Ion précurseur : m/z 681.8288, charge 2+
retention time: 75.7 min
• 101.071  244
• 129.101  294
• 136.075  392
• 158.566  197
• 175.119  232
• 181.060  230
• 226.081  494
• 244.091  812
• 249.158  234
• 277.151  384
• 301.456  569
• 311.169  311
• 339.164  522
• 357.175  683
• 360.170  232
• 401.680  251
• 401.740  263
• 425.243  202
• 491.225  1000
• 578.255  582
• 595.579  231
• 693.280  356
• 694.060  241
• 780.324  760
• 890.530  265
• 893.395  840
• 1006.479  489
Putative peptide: ENLLLSDSPSC(cam)K 99%
PTMs: carbamidomethylation on C11
Calculated mass: 1361.6497 Da
Backbone bonds with an ion: 6 of 11
Precursor neutral mass: 1361.643 Da
Order not fixed by the main ion series: E1-N2, L5-S6, P9-K12
Annotation: y1-H2O = 129.101 | b2-H2O = 226.081 | b2 = 244.091 | b3-H2O = 339.164 | b3 = 357.175 | y4 = 491.225 | y5 = 578.255 | y6 = 693.280 | y8 = 893.395 | y9 = 1006.479

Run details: The sample comes from Sus scrofa domesticus. Proteins were subjected to digestion with trypsin. Peptides were fragmented with HCD and the spectra were recorded on Q Exactive HF.